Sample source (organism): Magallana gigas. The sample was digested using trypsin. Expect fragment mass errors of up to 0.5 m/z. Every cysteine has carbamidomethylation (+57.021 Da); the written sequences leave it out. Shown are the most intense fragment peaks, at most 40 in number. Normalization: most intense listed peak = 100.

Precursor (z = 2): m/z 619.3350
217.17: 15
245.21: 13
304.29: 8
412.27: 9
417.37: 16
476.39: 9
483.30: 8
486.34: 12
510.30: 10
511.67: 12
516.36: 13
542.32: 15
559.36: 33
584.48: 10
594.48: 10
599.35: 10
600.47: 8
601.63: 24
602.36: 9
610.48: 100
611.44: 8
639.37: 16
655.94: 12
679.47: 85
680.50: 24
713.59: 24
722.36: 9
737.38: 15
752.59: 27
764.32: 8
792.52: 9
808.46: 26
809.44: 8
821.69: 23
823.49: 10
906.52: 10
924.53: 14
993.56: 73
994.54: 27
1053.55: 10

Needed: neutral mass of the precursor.
Result 1236.655 Da; calc: (m/z − 1.00728) × 2.

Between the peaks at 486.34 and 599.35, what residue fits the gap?
A difference of 113.01 is observed; it matches leucine or isoleucine (L/I), residue mass 113.08.

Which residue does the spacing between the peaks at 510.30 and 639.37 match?
The interval measures 129.07 and matches glutamate (E), residue mass 129.04.

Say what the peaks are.
412.27 y7++ | 486.34 b5 | 510.30 y4 | 599.35 b6 | 610.48 p-H2O++ | 639.37 y5 | 752.59 y6 | 823.49 y7 | 906.52 y8-H2O | 924.53 y8 | 1053.55 y9

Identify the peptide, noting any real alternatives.
* ALETALEYSLK: 99%

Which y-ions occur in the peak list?
y4, y5, y6, y7, y8 and y9.

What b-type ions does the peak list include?
b5 and b6.